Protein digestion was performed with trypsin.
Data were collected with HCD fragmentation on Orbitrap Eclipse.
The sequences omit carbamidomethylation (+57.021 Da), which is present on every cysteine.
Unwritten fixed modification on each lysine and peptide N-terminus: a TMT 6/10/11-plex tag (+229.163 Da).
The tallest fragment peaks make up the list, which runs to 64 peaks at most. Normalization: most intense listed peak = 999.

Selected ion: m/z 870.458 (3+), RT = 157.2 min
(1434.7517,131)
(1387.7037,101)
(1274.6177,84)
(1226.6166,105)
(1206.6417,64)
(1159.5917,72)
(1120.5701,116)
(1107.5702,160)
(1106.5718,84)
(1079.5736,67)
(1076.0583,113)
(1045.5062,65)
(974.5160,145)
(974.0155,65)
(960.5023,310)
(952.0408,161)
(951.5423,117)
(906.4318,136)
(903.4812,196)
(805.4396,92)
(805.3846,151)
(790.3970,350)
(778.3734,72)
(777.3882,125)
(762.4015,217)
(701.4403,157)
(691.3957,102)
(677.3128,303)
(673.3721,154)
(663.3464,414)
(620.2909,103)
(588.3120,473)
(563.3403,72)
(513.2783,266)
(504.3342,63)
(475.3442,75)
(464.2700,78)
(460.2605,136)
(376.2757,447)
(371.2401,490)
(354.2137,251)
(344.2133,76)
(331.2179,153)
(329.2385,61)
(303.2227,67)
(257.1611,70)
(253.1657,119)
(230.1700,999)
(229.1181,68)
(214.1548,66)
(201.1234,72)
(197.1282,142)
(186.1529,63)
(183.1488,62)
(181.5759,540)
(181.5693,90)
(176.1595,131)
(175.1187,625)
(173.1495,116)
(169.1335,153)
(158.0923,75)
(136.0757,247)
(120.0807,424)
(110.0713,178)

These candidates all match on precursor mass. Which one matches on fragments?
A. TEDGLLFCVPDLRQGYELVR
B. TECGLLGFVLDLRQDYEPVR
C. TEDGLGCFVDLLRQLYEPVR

B, peptide TECGLLGFVLDLRQDYEPVR.

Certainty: very strong
Fragment annotation:
- 230.1700: tag ion
- 175.1187: y1
- 371.2401: y3
- 588.3120: y9++
- 120.0807: imm(F)
- 663.3464: y5
- 790.3970: b5
- 960.5023: b7
- 677.3128: b4
- 513.2783: internal-DLRQ
- 354.2137: y3-NH3
- 136.0757: imm(Y)
- 762.4015: a5
- 903.4812: b6
- 1107.5702: b8
- 169.1335: internal-PV-CO
- 331.2179: b1
- 974.5160: b15++ M+1
- 197.1282: internal-PV
- 906.4318: y7
- 460.2605: b2
- 1434.7517: b11
- 620.2909: b3
- 158.0923: y1-NH3
- 1159.5917: b18-H2O++
- 201.1234: internal-LD-CO
- 778.3734: y6
- 257.1611: y2-NH3
- 229.1181: internal-LD
- 303.2227: a1
- 1079.5736: a8
- 1045.5062: y8-NH3
- 974.0155: b15++
- 1206.6417: b9